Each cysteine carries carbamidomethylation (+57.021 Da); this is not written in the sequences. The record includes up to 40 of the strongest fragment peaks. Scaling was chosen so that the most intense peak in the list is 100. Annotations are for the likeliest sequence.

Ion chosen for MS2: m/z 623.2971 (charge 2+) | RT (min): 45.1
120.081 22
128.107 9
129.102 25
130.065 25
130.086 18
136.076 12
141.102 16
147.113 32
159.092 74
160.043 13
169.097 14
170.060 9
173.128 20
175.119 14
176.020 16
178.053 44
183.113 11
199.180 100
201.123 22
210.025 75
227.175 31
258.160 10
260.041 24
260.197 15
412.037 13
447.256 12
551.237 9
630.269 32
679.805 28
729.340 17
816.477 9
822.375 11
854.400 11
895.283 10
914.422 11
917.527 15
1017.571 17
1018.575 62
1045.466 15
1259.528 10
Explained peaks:
147.113,y1 +K
260.197,y2 +L
914.422,y7
1045.466,y8 +M
201.123,b2 +VT
129.102,y1-H2O
130.086,y1-NH3
183.113,b2-H2O
173.128,a2
120.081,imm. F
136.076,imm. Y
Best hit: VTMNDFDYLK, probable
Chemical formula: C56H84N12O18S | Bond coverage: 4 of 9 | From protein: RAC-beta serine/threonine-protein kinase (AKT2, P31751) | Organism: Homo sapiens | Order taken from the database: V1-T2, N4-Y8

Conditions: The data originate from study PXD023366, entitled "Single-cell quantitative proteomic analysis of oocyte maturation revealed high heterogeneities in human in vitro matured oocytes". Sample organism: Homo sapiens. Recorded for this sample: material: oocyte (single cell); time: metaphase II; treatment: in vitro maturation. Proteolysis was carried out with trypsin. Precursors were fragmented using HCD; instrument: Q Exactive HF.